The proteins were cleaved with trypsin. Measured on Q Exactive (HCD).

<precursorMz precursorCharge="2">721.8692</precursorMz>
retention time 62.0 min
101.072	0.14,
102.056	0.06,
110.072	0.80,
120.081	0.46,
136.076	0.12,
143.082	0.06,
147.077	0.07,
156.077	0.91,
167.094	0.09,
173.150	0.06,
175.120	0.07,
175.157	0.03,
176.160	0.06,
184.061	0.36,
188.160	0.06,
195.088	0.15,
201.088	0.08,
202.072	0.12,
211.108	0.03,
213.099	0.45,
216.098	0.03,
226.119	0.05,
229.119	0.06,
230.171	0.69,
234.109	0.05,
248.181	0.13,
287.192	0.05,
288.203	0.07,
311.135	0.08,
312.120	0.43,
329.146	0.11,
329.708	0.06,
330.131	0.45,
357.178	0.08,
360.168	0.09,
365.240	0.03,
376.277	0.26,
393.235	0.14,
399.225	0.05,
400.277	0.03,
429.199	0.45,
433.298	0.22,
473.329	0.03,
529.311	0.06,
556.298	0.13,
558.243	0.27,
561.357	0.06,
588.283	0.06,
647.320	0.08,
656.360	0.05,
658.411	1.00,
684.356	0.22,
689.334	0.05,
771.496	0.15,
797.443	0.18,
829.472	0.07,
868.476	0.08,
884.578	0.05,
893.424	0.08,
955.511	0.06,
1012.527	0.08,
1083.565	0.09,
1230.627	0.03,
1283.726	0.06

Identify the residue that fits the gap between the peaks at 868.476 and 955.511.
Gap of 87.035 observed, consistent with residue mass 87.032 for serine (S).

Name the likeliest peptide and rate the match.
(tmt)-YYQLASGAFGH (prob. 99%)

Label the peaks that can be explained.
101.072 Imm-Q
110.072 Imm-H
120.081 Imm-F
136.076 Imm-Y
156.077 y1
195.088 y2-H2O
213.099 y2
216.098 int(ASG)
230.171 whole tag
360.168 y3
365.240 a1
393.235 b1
556.298 b2
656.360 a3
684.356 b3
797.443 b4
868.476 b5
955.511 b6
1012.527 b7
1083.565 b8
1230.627 b9

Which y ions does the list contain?
y1, y2 and y3.

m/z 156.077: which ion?
Peak m/z 156.077 -> y1: the last residue (H), charge 1+.

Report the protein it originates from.
Programmed cell death 6-interacting protein (pdcd6ip, I3J204), residues 151 to 161.

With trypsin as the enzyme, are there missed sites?
None.